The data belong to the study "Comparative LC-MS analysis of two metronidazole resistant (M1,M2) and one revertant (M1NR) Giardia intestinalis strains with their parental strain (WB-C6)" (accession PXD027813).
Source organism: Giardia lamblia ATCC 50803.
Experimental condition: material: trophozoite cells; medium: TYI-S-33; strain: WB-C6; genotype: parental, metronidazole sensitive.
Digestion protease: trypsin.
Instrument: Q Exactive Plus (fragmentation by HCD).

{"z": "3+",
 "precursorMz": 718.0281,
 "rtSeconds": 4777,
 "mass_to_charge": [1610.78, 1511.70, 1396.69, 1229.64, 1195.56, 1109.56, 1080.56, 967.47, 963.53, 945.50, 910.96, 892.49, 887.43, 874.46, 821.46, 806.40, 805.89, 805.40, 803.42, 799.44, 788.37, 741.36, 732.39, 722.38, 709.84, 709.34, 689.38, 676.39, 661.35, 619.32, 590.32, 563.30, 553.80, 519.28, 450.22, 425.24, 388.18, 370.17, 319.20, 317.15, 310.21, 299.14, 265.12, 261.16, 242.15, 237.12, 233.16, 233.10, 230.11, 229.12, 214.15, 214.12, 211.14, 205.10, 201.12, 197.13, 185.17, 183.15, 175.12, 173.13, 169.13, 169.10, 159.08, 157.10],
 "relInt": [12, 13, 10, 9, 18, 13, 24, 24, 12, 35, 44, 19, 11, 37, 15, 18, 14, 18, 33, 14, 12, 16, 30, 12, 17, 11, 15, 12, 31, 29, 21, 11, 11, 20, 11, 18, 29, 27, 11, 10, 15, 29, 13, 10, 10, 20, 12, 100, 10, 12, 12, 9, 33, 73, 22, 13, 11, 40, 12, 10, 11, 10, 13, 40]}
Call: TMVPIVDC[+57.0215]GVIYDEGLKDK (99%)
Chemical formula: C94H154N22O31S2
Precursor mass error: +1.5 ppm
Observed mass: 2151.062 Da
Termini: one end was not made by the enzyme
Labelled peaks:
mz,ion
233.10,b2
205.10,a2
910.96,y16++
1080.56,y9
967.47,y8
590.32,y10++
806.40,y14++ M+1
425.24,int. PIVD
689.38,y6
310.21,int. VPI
805.89,y14++
1511.70,y13
1610.78,y14
1396.69,y12